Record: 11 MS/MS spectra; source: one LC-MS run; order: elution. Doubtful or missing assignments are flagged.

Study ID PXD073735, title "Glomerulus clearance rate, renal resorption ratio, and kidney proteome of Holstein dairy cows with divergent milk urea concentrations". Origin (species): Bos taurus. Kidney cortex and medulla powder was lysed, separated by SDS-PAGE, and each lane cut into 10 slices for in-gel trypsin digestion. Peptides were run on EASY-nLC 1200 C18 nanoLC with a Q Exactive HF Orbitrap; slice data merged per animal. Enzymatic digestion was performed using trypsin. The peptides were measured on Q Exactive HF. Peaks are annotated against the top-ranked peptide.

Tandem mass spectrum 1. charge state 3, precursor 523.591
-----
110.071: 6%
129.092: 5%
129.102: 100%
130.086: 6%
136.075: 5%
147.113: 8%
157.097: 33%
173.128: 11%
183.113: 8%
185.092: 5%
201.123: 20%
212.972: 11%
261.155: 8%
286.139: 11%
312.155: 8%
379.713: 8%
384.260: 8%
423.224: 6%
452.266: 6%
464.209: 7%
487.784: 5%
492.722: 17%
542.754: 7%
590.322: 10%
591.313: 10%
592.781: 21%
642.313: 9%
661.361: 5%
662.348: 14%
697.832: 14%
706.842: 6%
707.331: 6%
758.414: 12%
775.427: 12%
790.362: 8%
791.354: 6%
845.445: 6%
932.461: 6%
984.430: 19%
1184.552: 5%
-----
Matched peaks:
y1 +K	147.113
y3 +GG	261.155
y7	790.362
y8²⁺ +H	464.209
y9 +G	984.430
y9²⁺	492.722
y11 +TV	1184.552
y11²⁺	592.781
y12²⁺ +V	642.313
y13²⁺ +E	706.842
b2 +GV	157.097
b3 +E	286.139
y1-NH3	130.086
y13-H2O²⁺	697.832
a2	129.102
VT-CO internal	173.128
VT-H2O internal	183.113
VT internal	201.123
H immonium	110.071
Proposed peptide: GVEVTVGHEQE(+14.02)EGGK (0.30); alternatively GVEVTVGHE(+14.02)QEEGGK (0.30); alternatively GVEVTVGHEQEE(+14.02)GGK (0.30)
The fragments leave the site open.

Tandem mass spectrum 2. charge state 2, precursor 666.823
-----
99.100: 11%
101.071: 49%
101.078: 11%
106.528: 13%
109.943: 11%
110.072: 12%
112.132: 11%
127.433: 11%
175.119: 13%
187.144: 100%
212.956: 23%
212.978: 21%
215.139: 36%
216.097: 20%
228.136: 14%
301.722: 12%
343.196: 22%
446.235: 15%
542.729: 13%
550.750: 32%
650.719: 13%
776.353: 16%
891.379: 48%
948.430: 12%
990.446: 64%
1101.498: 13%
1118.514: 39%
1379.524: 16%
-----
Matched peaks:
y1 +R	175.119
y4 +AE(+14.02)G	446.235
y7 +NTD	776.353
y8 +D	891.379
y9 +V	990.446
y10 +Q	1118.514
b2 +TI	215.139
b3 +Q	343.196
b10	1101.498
y10-H2O²⁺	550.750
a2	187.144
NT internal	216.097
QV internal	228.136
Q immonium	101.071
Proposed peptide: TIQVDNTDAE(+14.02)GR (0.85)
Taxon: Bos taurus

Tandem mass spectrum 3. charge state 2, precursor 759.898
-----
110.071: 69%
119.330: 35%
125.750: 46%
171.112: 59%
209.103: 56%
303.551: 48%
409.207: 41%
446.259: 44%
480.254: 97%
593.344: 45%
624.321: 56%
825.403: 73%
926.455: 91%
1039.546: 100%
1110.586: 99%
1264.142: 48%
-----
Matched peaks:
y7	825.403
y8 +T	926.455
y9 +L	1039.546
y10 +A	1110.586
y11²⁺ +H	624.321
b2 +AV	171.112
b5 +THA	480.254
b6 +L	593.344
HA internal	209.103
H immonium	110.071
Proposed peptide: AVTHALTATTP(+15.99)YTR (0.35)

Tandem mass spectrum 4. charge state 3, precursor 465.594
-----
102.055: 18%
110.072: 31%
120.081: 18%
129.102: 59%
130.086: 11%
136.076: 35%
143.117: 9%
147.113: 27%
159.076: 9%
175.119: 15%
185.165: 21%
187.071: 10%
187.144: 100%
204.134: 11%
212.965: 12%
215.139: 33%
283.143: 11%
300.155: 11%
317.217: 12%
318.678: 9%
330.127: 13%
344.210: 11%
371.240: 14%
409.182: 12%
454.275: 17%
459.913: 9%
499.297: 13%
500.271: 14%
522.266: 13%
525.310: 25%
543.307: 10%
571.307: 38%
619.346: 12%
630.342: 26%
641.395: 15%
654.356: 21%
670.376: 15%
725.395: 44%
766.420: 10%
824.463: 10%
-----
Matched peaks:
y1 +K	147.113
y2 +G	204.134
y3 +L	317.217
y4 +H	454.275
y5 +A	525.310
y6 +E	654.356
y7 +A	725.395
y8 +V	824.463
b4	500.271
b5 +A	571.307
b6 +V	670.376
y1-H2O	129.102
y1-NH3	130.086
y6-H2O²⁺	318.678
prec-NH3³⁺	459.913
VAE internal	300.155
DE(+14.02)A internal	330.127
AEAH internal	409.182
E immonium	102.055
H immonium	110.072
Proposed peptide: KLDE(+14.02)AVAEAHLGK (0.75); alternatively KLD(+14.02)EAVAEAHLGK (0.10)
The fragments leave the site open.
Taxon: Bos taurus

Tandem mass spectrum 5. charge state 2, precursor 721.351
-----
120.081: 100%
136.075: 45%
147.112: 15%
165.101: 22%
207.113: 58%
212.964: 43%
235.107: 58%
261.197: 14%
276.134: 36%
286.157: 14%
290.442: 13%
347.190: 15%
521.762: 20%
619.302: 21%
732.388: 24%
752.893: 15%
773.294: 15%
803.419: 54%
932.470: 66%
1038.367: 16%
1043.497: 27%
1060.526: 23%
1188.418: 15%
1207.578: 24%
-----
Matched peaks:
y1 +K	147.112
y3 +GE(+14.02)	347.190
y6 +NSA	619.302
y7 +L	732.388
y8 +A	803.419
y9 +E	932.470
y10 +Q	1060.526
y11 +F	1207.578
b2 +YA	235.107
y10-NH3	1043.497
y10-H2O²⁺	521.762
a2	207.113
FQ internal	276.134
F immonium	120.081
Y immonium	136.075
Proposed peptide: YAFQEALNSAGE(+14.02)K (0.85)
Taxon: Bos taurus

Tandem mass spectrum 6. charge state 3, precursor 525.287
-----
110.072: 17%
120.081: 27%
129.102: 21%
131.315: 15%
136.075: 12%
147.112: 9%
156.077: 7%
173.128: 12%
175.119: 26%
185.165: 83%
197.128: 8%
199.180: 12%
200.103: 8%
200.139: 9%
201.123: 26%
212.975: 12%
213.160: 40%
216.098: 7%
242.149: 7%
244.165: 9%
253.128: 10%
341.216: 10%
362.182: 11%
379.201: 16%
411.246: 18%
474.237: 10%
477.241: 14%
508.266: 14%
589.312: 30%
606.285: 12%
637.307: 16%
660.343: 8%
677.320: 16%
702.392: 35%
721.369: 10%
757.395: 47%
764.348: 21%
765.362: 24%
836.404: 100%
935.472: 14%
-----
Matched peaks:
y1 +R	175.119
y4 +SQS	477.241
y5 +E	606.285
y6 +A	677.320
y7 +S	764.348
b3 +LLN	341.216
y13-H2O²⁺	721.369
a2	199.180
Proposed peptide: LLNLQNLSAESQSR as its M+1 isotope (0.90)
Taxon: Bos taurus

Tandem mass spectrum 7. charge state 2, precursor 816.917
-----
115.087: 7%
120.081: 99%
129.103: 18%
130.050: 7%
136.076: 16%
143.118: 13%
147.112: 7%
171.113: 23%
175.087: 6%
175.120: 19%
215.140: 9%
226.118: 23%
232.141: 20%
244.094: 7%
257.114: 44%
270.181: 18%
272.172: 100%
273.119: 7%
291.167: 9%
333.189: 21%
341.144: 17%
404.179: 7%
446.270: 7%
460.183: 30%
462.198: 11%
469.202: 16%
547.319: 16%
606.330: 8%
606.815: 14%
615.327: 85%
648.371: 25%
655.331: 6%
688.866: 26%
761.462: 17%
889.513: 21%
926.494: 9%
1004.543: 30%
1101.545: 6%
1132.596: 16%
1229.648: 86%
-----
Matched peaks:
y1 +R	175.120
y2 +G	232.141
y3 +T	333.189
y4 +L	446.270
y5 +T	547.319
y6 +T	648.371
y7 +L	761.462
y8 +Q	889.513
y9 +D	1004.543
y10 +Q	1132.596
y11 +P	1229.648
y11²⁺	615.327
y12²⁺ +F	688.866
b2 +(+27.99)-VE	257.114
b3 +F	404.179
y11-H2O²⁺	606.330
y11-NH3²⁺	606.815
LT internal	215.140
PQ internal	226.118
QD internal	244.094
PQD internal	341.144
PQDQ internal	469.202
F immonium	120.081
Proposed peptide: (+27.99)-VEFPQDQLTTLTGR (0.80)

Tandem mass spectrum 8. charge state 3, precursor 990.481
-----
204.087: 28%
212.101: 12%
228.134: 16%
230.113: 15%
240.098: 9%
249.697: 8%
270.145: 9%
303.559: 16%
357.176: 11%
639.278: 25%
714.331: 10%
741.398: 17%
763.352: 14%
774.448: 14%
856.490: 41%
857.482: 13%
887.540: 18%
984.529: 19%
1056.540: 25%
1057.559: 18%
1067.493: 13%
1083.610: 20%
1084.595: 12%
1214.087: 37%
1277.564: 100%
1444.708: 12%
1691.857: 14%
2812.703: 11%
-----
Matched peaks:
y7	763.352
y12	1277.564
y12²⁺	639.278
b7	774.448
b8 +L	887.540
b15	1691.857
Proposed peptide: HPVIDVLLGEQDQ(+0.98)FVPNSTDLSGDSER as its M+1 isotope (0.20); alternatively HPVIDVLLGEQ(+0.98)DQFVPNSTDLSGDSER as its M+1 isotope (0.20); alternatively HPVIDVLLGEQDQFVPNSTDLSGDSER as its M+2 isotope (0.20)
Deamidation and a 13C precursor both add about 1 Da.

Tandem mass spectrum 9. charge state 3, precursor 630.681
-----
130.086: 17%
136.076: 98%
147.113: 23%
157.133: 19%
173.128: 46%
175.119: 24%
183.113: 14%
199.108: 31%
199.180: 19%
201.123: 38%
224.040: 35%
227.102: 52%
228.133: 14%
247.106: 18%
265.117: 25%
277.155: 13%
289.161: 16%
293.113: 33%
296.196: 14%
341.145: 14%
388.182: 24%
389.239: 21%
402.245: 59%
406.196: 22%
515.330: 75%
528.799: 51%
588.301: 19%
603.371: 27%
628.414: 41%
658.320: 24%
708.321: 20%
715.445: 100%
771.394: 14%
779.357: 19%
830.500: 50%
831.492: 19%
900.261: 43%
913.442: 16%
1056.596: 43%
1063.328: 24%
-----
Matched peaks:
y1 +K	147.113
y3 +LE	389.239
y5 +TI	603.371
y7 +NL	830.500
y9 +PE	1056.596
y9²⁺	528.799
b2 +EY	293.113
b3 +L	406.196
y1-NH3	130.086
b3-H2O	388.182
b5-H2O	588.301
a2	265.117
NPE internal	341.145
Y immonium	136.076
Proposed peptide: EYLISLNPENLTILEK as its M+1 isotope (0.90)
Taxon: Bos taurus

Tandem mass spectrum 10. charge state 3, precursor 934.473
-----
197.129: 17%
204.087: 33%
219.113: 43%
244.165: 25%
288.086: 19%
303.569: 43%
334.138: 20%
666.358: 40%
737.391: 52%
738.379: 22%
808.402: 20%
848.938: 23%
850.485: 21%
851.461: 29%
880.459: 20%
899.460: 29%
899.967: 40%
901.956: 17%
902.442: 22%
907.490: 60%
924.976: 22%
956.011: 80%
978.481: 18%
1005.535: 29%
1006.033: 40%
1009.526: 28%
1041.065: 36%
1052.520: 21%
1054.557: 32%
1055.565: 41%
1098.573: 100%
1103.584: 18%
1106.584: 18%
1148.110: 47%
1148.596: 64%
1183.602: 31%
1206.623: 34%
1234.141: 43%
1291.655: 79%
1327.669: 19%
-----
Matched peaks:
y6	666.358
y7 +A	737.391
y8 +L	850.485
y9 +G	907.490
y10 +F	1054.557
y11 +E	1183.602
y16²⁺	848.938
y17²⁺ +T	899.460
y18²⁺ +L	956.011
y19²⁺ +V	1005.535
y20²⁺ +A	1041.065
y21²⁺ +D	1098.573
y22²⁺ +V	1148.110
y24²⁺ +GD	1234.141
y25²⁺ +D	1291.655
b2 +FA	219.113
b3 +D	334.138
y17²⁺ isotope	899.967
y19²⁺ isotope	1006.033
y10 isotope	1055.565
Proposed peptide: FADGDVDAVLTRANATEFGLASGVFTR as its M+1 isotope (0.99)
Taxon: Bos taurus

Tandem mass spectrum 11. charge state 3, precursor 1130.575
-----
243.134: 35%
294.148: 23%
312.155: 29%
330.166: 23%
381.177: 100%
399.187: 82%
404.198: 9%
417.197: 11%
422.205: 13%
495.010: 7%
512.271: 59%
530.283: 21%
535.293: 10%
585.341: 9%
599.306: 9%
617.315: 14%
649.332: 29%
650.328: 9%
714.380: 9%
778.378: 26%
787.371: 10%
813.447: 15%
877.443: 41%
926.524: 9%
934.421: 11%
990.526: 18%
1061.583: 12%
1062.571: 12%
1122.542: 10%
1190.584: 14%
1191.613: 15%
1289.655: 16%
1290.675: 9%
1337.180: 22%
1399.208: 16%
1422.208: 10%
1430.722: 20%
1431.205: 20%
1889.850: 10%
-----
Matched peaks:
y2 +M(+15.99)K	294.148
y3 +Q	422.205
y4 +L	535.293
y5 +N	649.332
y6 +E	778.378
y7 +V	877.443
y8 +I	990.526
y9 +A	1061.583
y11 +VE	1289.655
y27²⁺	1430.722
b2 +(+27.99)-TL	243.134
b3 +S	330.166
b4 +S	417.197
b5 +I	530.283
b6 +S	617.315
y3-H2O	404.198
y6-CH4SO	714.380
y6-NH3²⁺	381.177
y7-CH4SO	813.447
y27-NH3²⁺	1422.208
b3-H2O	312.155
b4-H2O	399.187
b5-H2O	512.271
b6-H2O	599.306
b8-H2O	787.371
Proposed peptide: (+27.99)-TLSSISTSTDAASVVHSTDLVVEAIVENLQM(+15.99)K (0.40)